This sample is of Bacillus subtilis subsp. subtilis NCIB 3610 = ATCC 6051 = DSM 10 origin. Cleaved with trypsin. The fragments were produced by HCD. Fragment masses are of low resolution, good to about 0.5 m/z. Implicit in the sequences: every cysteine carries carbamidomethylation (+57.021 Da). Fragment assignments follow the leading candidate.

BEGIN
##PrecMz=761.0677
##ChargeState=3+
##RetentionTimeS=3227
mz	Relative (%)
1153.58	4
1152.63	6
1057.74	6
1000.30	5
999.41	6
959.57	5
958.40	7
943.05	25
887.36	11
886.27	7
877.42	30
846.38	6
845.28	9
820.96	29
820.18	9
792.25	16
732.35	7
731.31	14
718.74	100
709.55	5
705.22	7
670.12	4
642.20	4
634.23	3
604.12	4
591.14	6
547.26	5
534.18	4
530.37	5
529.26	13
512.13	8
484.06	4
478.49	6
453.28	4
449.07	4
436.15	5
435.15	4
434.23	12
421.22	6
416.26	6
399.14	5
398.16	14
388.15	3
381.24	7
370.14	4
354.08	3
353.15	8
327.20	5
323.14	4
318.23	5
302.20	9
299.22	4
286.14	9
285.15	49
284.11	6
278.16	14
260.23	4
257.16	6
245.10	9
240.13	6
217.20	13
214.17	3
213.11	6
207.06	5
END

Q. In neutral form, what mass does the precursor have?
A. Neutral mass: 2280.181 Da; formula: (m/z − 1.00728) × 3.

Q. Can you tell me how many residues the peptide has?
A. 22 residues in total.

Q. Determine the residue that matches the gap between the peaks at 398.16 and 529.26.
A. The observed gap, 131.10, agrees with the residue mass of methionine (M), 131.04.

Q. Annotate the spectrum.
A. b14 2+ or y14 2+ (718.74); b3 (285.15); y17 2+ (877.42); y15 2+ (792.25); b4 (398.16); y7 (731.31); y2 (278.16); b5 (529.26); y4 (434.23); y8 (845.28); y16 2+ (820.18); b5-NH3 (512.13); y9 (958.40); y7 iso1 (732.35); b4-NH3 (381.24); y11 (1152.63); y4-H2O (416.26); a3 (257.16); b5 iso1 (530.37); y5 (547.26); b4 iso1 (399.14); y9 iso1 (959.57); y11 iso1 (1153.58); y4 iso1 (435.15); b6 (642.20); y6 (634.23)

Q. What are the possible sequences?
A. ANVLMIGFPGEGHINPSIGVMK
ID confidence: 0.99

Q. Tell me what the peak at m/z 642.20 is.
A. You are looking at b6 at m/z 642.20, which corresponds to the first 6 residues (ANVLMI), charge 1+.

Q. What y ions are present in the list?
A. y2, y4, y5, y6, y7, y8, y9, y11, y15, y16 and y17.

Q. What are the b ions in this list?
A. b3, b4, b5 and b6.

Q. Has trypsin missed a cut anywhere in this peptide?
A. No.